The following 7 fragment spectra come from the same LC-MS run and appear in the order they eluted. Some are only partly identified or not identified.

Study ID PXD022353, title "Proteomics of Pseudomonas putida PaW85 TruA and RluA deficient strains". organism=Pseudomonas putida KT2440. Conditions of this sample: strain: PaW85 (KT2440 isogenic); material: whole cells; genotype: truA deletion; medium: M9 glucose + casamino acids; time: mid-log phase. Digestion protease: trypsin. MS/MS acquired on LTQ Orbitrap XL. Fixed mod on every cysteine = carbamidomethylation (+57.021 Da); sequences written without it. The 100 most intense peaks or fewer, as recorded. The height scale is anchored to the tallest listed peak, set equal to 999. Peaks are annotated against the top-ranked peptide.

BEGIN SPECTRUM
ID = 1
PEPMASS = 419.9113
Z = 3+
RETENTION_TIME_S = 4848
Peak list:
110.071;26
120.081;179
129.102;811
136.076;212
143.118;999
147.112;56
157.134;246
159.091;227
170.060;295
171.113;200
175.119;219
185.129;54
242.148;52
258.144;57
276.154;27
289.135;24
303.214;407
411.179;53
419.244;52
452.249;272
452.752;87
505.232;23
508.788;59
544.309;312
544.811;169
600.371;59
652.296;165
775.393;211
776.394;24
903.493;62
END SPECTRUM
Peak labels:
143.118	a2
157.134	LA-CO internal
171.113	b2
175.119	y1
185.129	LA internal
242.148	b3
303.214	y2
452.249	y7 2+
452.752	y7 2+ iso1
508.788	y8 2+
544.309	y9 2+
544.811	y9 2+ iso1
775.393	y6
776.394	y6 iso1
903.493	y7
Call: GLAIKDELDKR (high)

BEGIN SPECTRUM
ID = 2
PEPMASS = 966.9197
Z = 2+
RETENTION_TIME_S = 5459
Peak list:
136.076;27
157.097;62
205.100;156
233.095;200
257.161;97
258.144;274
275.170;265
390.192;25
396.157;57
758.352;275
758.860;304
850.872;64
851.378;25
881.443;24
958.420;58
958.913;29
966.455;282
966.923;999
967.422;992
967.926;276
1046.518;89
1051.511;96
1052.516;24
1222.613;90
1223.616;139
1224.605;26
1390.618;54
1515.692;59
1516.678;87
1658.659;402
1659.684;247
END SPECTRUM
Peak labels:
136.076	immonium Y
205.100	a2
233.095	b2
257.161	y2-H2O
258.144	y2-NH3
275.170	y2
390.192	y3
396.157	b3
758.352	y7-H2O
850.872	y14 2+
851.378	y14 2+ iso1
958.420	parent-NH3 2+
958.913	parent-NH3 2+ iso1
966.923	parent 2+
967.422	parent 2+ iso1
967.926	parent 2+ iso2
1046.518	y9
1390.618	y12
1658.659	b14
Call: TMYFNDDNRESGIDQK (fairly high)

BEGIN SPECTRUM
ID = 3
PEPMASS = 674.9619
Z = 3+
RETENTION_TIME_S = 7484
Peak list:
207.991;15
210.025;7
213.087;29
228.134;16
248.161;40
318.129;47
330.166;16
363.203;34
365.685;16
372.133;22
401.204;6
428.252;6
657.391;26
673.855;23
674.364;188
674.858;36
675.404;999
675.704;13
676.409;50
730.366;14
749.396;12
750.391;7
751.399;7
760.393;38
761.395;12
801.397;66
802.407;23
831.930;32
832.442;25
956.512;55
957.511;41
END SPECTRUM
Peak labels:
318.129	y3
330.166	b6 2+
365.685	b7 2+
372.133	PCN internal
401.204	b8 2+
730.366	b7
801.397	b8
802.407	b8 iso1
Call: HVHVDAAAPWYSPCNPDS (low)

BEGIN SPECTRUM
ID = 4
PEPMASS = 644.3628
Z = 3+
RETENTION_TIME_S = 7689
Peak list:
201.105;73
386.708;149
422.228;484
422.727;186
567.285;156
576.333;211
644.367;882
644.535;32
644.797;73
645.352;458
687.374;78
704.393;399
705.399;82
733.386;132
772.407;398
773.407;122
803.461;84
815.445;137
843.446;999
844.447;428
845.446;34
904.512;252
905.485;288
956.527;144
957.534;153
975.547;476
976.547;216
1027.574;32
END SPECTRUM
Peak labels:
386.708	b7 2+
422.228	b8 2+
422.727	b8 2+ iso1
576.333	y6
687.374	y7-NH3
704.393	y7
705.399	y7 iso1
772.407	b7
773.407	b7 iso1
803.461	y8
843.446	b8
844.447	b8 iso1
845.446	b8 iso2
904.512	y9
956.527	b9
957.534	y10-H2O
975.547	y10
976.547	y10 iso1
1027.574	b10
Call: RPIYAGNAIATVQSSAAIK (medium) or RPIYAGNAIATVQSTAAVK (very low)
The evidence is split between these peptides.

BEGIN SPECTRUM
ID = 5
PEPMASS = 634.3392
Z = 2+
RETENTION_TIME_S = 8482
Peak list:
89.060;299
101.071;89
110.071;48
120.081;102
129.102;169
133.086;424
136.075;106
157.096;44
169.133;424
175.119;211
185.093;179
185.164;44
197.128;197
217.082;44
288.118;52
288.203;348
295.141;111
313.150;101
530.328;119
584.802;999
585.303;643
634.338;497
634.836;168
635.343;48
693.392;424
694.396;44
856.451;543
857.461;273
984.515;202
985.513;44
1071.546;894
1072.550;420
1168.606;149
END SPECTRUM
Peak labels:
101.071	immonium Q
136.075	immonium Y
157.096	PS-CO internal
169.133	a2
175.119	y1
185.093	PS internal
197.128	b2
288.203	y2
295.141	PSQ-H2O internal
313.150	PSQ internal
530.328	y4
584.802	y9 2+
585.303	y9 2+ iso1
634.338	parent 2+
634.836	parent 2+ iso1
635.343	parent 2+ iso2
693.392	y5
694.396	y5 iso1
856.451	y6
857.461	y6 iso1
984.515	y7
985.513	y7 iso1
1071.546	y8
1072.550	y8 iso1
1168.606	y9
Call: VPSQYYLELR (high)

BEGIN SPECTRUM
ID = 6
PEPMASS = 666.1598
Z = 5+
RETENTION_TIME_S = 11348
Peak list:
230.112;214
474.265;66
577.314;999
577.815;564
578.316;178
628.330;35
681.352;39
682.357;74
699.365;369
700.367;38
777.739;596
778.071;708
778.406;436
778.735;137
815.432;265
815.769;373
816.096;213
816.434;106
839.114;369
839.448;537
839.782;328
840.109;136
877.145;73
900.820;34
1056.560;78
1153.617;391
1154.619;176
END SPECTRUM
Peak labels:
230.112	b2
474.265	y4
577.314	y11 2+
577.815	y11 2+ iso1
578.316	y11 2+ iso2
628.330	b6
681.352	b7-H2O
699.365	b7
700.367	b7 iso1
777.739	y22 3+
778.071	y22 3+ iso1
778.406	y22 3+ iso2
778.735	y22 3+ iso3
815.432	y23 3+
815.769	y23 3+ iso1
839.114	y24 3+
839.448	y24 3+ iso1
839.782	y24 3+ iso2
840.109	y24 3+ iso3
1056.560	y10
1153.617	y11
1154.619	y11 iso1
Call: TQVDALAIAIGTSHGAYKFTKPPTGDVLAIDR (fairly high)

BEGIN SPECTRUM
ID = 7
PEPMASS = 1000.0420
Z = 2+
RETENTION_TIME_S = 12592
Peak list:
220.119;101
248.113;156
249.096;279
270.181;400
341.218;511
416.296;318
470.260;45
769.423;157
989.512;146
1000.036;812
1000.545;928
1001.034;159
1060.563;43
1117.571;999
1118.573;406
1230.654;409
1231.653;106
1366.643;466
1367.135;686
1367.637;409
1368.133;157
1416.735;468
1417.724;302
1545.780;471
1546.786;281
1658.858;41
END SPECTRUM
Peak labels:
270.181	b3
341.218	b4
416.296	y3
769.423	b7
989.512	y8
1000.036	parent 2+
1000.545	parent 2+ iso1
1060.563	y9
1117.571	y10
1118.573	y10 iso1
1230.654	y11
1231.653	y11 iso1
1416.735	y12
1545.780	y13
1546.786	y13 iso1
1658.858	y14
Call: GVLAIEWLGACQGLDLRK (high)